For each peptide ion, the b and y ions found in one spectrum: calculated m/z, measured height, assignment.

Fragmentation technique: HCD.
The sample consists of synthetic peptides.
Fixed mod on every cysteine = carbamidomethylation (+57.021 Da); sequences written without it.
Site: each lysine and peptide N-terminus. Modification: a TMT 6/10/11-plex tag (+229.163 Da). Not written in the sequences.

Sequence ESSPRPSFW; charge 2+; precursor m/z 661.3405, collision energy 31
205.097 444 "y1+"
352.166 428 "y2+"
393.719 1000 "b5++"
446.245 603 "b2+"
485.761 238 "b7++"
533.277 905 "b3+"
536.250 540 "y4+"
559.296 810 "b8++"
630.330 190 "b4+"
786.431 413 "b5+"
789.404 556 "y6+"
876.436 905 "y7+"

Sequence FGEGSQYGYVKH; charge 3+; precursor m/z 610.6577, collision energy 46
156.077 750 "y1+"
257.171 90 "y2++"
306.705 20 "y3++"
377.239 380 "b1+"
416.748 20 "y5++"
434.260 510 "b2+"
513.335 690 "y2+"
562.309 40 "y7++"
563.303 980 "b3+"
612.403 160 "y3+"
620.324 1000 "b4+"
707.356 680 "b5+"
775.466 70 "y4+"
832.488 150 "y5+"
835.415 570 "b6+"
995.551 20 "y6+"
998.478 110 "b7+"
1055.500 140 "b8+"
1218.563 20 "b9+"

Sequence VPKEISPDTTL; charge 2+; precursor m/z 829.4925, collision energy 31
233.150 60 "y2+"
329.239 1000 "b1+"
334.197 20 "y3+"
513.342 210 "b5++"
546.277 140 "y5+"
556.858 360 "b6++"
633.309 40 "y6+"
662.897 730 "b8++"
665.377 30 "y10++"
713.421 170 "b9++"
763.945 150 "b10++"
783.549 10 "b3+"
912.592 30 "b4+"
1025.676 30 "b5+"
1112.708 60 "b6+"
1329.746 120 "y10+"

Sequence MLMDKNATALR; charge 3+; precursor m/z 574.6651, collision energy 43
175.119 1000 "y1+"
288.203 110 "y2+"
359.240 90 "y3+"
361.211 540 "b1+"
460.288 70 "y4+"
474.295 360 "b2+"
501.816 220 "y7++"
531.325 100 "y5+"
539.314 170 "b5++"
596.335 250 "b6++"
605.335 140 "b3+"
624.850 70 "y9++"
631.854 160 "b7++"
645.368 40 "y6+"
681.392 40 "y10++"
682.378 120 "b8++"
717.896 50 "b9++"
720.362 300 "b4+"
774.438 60 "b10++"

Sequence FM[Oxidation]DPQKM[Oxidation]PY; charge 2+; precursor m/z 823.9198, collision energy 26
279.134 47 "y2+"
377.239 81 "b1+"
426.169 35 "y3+"
524.274 35 "b2+"
611.339 221 "b6++"
639.301 1000 "b3+"
684.856 570 "b7++"
733.383 47 "b8++"
783.427 163 "y4+"
864.412 35 "b5+"
1008.539 954 "y6+"
1123.566 47 "y7+"
1221.670 35 "b6+"
1270.601 35 "y8+"
1368.706 12 "b7+"

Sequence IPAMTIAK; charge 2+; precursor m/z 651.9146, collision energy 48
343.254 1000 "b1+"
376.276 720 "y1+"
440.307 70 "b2+"
447.313 800 "y2+"
511.344 140 "b3+"
560.397 250 "y3+"
642.385 80 "b4+"
661.445 190 "y4+"
743.432 50 "b5+"
792.485 90 "y5+"
856.516 10 "b6+"
863.522 60 "y6+"
960.575 130 "y7+"

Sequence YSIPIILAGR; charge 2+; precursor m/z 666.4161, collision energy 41
175.119 450 "y1+"
232.140 100 "y2+"
303.178 120 "y3+"
393.234 430 "b1+"
416.262 130 "y4+"
480.266 900 "b2+"
529.346 100 "y5+"
593.350 1000 "b3+"
642.430 40 "y6+"
690.402 110 "b4+"
739.482 750 "y7+"
803.486 720 "b5+"
852.567 120 "y8+"
916.570 240 "b6+"
939.599 360 "y9+"
1029.655 40 "b7+"
1100.692 10 "b8+"

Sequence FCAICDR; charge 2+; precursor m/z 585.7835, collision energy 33
175.119 1000 "y1+"
290.146 60 "y2+"
377.239 190 "b1+"
450.177 40 "y3+"
537.269 130 "b2+"
563.261 50 "y4+"
608.306 420 "b3+"
634.298 80 "y5+"
721.390 420 "b4+"
794.328 230 "y6+"
881.421 90 "b5+"
996.448 500 "b6+"

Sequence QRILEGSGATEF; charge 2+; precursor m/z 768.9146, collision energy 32
166.086 110 "y1+"
295.129 40 "y2+"
358.229 30 "b1+"
396.177 40 "y3+"
463.785 20 "b6++"
507.301 80 "b7++"
514.330 70 "b2+"
535.811 230 "b8++"
571.330 460 "b9++"
621.854 530 "b10++"
627.414 50 "b3+"
686.375 1000 "b11++"
740.498 70 "b4+"
869.541 160 "b5+"
926.562 50 "b6+"
1013.594 60 "b7+"
1070.616 170 "b8+"
1141.653 280 "b9+"
1179.600 50 "y11+"
1242.700 150 "b10+"
1371.743 90 "b11+"

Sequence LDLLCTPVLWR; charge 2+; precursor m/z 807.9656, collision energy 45
175.119 540 "y1+"
343.254 180 "b1+"
361.198 110 "y2+"
458.281 1000 "b2+"
474.282 50 "y3+"
571.365 550 "b3+"
670.404 140 "y5+"
684.449 350 "b4+"
771.451 40 "y6+"
844.480 190 "b5+"
931.482 50 "y7+"
945.528 110 "b6+"
1044.566 30 "y8+"
1141.649 20 "b8+"
1157.650 100 "y9+"
1272.677 30 "y10+"

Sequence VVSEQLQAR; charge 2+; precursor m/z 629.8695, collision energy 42
175.119 990 "y1+"
246.156 190 "y2+"
329.239 1000 "b1+"
374.215 130 "y3+"
416.220 10 "y7++"
428.307 540 "b2+"
487.299 100 "y4+"
515.339 300 "b3+"
615.357 350 "y5+"
644.382 570 "b4+"
772.440 730 "b5+"
831.432 270 "y7+"
885.524 180 "b6+"
930.500 420 "y8+"
1013.583 60 "b7+"